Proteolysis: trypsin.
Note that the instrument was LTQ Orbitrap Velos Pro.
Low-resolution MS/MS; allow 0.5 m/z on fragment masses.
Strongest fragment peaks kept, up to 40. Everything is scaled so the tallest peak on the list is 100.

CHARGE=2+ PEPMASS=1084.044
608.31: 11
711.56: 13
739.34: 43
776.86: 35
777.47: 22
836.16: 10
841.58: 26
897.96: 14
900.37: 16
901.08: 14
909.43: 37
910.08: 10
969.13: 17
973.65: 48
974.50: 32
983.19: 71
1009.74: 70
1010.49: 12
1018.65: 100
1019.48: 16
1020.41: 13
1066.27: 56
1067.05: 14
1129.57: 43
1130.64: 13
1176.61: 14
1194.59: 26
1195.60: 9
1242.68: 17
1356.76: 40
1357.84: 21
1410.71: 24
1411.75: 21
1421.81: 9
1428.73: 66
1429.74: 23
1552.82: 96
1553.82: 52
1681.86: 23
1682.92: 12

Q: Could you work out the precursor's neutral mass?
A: The calculation (m/z − 1.00728) × 2 returns 2166.073 Da.

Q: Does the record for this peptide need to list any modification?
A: Negative.

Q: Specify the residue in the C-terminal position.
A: It is leucine or isoleucine (L/I).

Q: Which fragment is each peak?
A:
739.34: y6
973.65: y8
1129.57: y9
1242.68: y10
1356.76: y11
1552.82: y13
776.86: y13++
1681.86: y14
841.58: y14++
897.96: y15++
1194.59: b10
1428.73: b12
909.43: b15++
983.19: b16++
1018.65: b17++
1176.61: b10-H2O
1410.71: b12-H2O
974.50: y8 iso1
1130.64: y9 iso1
1195.60: b10 iso1
1357.84: y11 iso1
1411.75: b12-H2O iso1
1429.74: b12 iso1
1553.82: y13 iso1
1682.92: y14 iso1

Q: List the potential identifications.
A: ENEIEPVNIRPHPYEFAL
Reliability: 99%
Alternatives: -

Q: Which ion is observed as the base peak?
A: m/z 1018.65 = b17++; the first 17 residues (ENEIEPVNIRPHPYEFA), charge 2+.